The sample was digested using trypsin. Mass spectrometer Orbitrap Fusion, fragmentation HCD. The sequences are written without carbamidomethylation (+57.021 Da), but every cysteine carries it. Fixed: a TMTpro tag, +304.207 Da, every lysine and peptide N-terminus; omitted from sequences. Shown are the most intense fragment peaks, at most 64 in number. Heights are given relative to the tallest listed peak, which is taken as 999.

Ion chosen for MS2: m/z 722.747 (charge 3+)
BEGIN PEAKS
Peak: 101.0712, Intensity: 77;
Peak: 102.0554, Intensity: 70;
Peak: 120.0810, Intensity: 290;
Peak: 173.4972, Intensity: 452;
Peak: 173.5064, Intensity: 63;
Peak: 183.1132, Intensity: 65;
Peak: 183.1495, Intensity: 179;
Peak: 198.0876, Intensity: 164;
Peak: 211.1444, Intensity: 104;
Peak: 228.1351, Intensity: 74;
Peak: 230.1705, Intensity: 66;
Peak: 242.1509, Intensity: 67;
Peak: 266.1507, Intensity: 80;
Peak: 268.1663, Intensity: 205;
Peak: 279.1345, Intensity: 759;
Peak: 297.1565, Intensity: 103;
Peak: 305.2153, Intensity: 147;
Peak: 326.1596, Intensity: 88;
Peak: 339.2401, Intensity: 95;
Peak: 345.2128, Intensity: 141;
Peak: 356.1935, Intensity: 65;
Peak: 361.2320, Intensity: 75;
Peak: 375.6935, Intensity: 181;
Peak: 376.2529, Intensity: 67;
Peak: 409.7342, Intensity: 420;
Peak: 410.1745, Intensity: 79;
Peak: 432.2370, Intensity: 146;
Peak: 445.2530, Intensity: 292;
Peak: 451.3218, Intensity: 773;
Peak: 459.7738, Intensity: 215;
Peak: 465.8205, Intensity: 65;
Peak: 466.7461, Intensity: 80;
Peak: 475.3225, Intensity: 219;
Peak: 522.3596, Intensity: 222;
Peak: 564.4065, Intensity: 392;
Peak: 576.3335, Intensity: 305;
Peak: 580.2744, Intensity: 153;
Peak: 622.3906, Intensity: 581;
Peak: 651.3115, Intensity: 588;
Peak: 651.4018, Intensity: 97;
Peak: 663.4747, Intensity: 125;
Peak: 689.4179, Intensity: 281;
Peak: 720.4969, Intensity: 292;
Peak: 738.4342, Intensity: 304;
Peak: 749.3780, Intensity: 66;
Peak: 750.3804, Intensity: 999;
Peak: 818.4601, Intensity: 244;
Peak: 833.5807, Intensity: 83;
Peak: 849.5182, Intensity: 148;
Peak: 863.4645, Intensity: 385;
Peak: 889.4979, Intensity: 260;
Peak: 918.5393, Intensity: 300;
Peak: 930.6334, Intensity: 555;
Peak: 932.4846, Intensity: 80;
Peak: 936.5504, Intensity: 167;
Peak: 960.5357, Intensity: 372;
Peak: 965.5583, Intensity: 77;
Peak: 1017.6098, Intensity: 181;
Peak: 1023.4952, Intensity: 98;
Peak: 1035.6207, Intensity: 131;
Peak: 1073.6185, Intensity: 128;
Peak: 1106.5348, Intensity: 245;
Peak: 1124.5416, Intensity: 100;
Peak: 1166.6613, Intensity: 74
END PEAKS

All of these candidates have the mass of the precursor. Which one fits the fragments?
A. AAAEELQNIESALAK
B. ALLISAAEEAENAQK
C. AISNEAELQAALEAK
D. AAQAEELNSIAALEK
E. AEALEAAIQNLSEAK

AEALEAAIQNLSEAK, labeled E.

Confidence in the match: high
Peaks accounted for: y1 = 451.3218, b7 = 960.5357, b3 = 576.3335, y4 = 738.4342, b4 = 689.4179, b6 = 889.4979, b5 = 818.4601, y2 = 522.3596, whole tag = 305.2153, b8 = 1073.6185, y3 = 651.4018, y6 = 965.5583, immonium Q = 101.0712, immonium E = 102.0554, b1 = 376.2529, internal IQN = 356.1935